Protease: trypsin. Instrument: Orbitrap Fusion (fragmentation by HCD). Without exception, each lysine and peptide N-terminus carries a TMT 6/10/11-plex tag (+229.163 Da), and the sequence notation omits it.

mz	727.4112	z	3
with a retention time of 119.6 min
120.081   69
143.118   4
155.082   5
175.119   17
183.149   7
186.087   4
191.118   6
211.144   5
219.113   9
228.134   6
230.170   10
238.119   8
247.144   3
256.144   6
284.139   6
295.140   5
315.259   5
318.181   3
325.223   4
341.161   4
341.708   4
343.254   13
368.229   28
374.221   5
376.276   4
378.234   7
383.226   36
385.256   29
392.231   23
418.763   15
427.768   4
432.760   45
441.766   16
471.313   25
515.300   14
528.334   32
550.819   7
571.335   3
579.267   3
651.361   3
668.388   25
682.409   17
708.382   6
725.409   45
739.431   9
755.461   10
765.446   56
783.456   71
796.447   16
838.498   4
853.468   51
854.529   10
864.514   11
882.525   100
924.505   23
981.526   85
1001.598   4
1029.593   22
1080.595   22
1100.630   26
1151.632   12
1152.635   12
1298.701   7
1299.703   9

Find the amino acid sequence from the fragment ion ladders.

The precursor is at m/z 727.4112, its charge is 3+, and its neutral mass is 2179.212 Da.

The y ladder begins at 19.018 (water plus a proton) and is read from the C-terminus:
y1 175.119: +156.101 = R
y3 385.256: +210.137 = a gap, perhaps L/I + P
y4 571.335: +186.079 = W
y5 668.388: +97.053 = P
y6 725.409: +57.021 = G
y7 796.447: +71.038 = A
y8 853.468: +57.021 = G
y9 924.505: +71.037 = A
y10 981.526: +57.021 = G
y11 1080.595: +99.069 = V
y12 1151.632: +71.037 = A
y13 1298.701: +147.069 = F
Beyond the last y ion, up to the whole peptide (MH+): 881.52 = residues not identified by this step

b series | from N-terminus | start H+ (1.007):
b1 343.254: +342.247 = L/I with the terminal +229.16
b2 471.313: +128.059 = Q
b3 528.334: +57.021 = G
b5 682.409: +154.075 = a gap, perhaps G + P
b6 783.456: +101.047 = T
b7 882.525: +99.069 = V
b8 1029.593: +147.068 = F
b9 1100.630: +71.037 = A

That gives LQG<154.075>TVFAVGAGAGPW<210.137>R; these steps do not settle the rest. Read L as L or I.

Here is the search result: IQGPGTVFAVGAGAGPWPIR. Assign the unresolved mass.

154.075: PG, 154.074 by calculation
210.137: PI, 210.137 by calculation
Calculated mass 2179.210 Da; observed 2179.212 Da.

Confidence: 0.99
Peak identities: 120.081 -> immonium F; 155.082 -> internal GP; 175.119 -> y(1)+; 183.149 -> internal PI-CO; 186.087 -> internal QG; 191.118 -> internal FA-CO; 211.144 -> internal PI; 219.113 -> internal FA; 228.134 -> internal AVG; 230.170 -> whole tag; 247.144 -> internal VF; 256.144 -> internal PW-CO; 284.139 -> internal PW; 315.259 -> a(1)+; 318.181 -> internal VFA; 341.161 -> internal GPW; 343.254 -> b(1)+; 368.229 -> y(3)-NH3+; 385.256 -> y(3)+; 471.313 -> b(2)+; 528.334 -> b(3)+; 571.335 -> y(4)+; 651.361 -> y(5)-NH3+; 668.388 -> y(5)+; 682.409 -> b(5)+; 708.382 -> y(6)-NH3+; 725.409 -> y(6)+; 755.461 -> a(6)+; 765.446 -> b(6)-H2O+; 783.456 -> b(6)+; 796.447 -> y(7)+; 853.468 -> y(8)+; 854.529 -> a(7)+; 864.514 -> b(7)-H2O+; 882.525 -> b(7)+; 924.505 -> y(9)+; 981.526 -> y(10)+; 1001.598 -> a(8)+; 1029.593 -> b(8)+; 1080.595 -> y(11)+; 1100.630 -> b(9)+; 1151.632 -> y(12)+; 1152.635 -> y(12)+ isotope; 1298.701 -> y(13)+; 1299.703 -> y(13)+ isotope